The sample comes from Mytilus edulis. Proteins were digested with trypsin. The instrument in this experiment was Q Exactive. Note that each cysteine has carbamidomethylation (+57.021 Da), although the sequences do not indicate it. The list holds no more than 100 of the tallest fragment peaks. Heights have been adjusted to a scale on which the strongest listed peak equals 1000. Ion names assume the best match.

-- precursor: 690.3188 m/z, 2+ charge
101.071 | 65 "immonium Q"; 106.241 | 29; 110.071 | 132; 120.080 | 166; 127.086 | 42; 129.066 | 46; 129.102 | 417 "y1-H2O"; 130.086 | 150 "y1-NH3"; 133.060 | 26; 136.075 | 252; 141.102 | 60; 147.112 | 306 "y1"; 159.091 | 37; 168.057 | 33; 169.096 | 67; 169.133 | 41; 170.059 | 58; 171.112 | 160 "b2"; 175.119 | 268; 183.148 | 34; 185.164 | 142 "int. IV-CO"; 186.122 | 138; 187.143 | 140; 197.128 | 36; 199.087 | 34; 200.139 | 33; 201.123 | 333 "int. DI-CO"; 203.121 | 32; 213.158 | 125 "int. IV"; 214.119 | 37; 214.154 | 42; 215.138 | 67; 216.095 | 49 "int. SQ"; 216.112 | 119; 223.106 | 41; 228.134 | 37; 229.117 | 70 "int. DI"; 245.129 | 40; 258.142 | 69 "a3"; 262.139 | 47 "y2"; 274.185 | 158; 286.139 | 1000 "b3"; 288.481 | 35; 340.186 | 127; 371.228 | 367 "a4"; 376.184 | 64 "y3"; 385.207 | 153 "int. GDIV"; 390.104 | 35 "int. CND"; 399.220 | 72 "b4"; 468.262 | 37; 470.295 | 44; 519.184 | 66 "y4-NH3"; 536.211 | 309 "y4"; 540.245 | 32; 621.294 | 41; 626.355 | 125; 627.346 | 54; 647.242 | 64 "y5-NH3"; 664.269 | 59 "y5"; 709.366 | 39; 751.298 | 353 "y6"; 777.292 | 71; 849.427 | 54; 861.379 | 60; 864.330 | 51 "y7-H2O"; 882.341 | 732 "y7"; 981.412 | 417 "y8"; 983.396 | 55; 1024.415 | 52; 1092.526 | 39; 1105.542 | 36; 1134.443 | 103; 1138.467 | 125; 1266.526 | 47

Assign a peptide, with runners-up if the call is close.
LGDIVMSQCNDK
ID confidence: 99%
Also possible: none in contention

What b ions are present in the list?
b2, b3 and b4.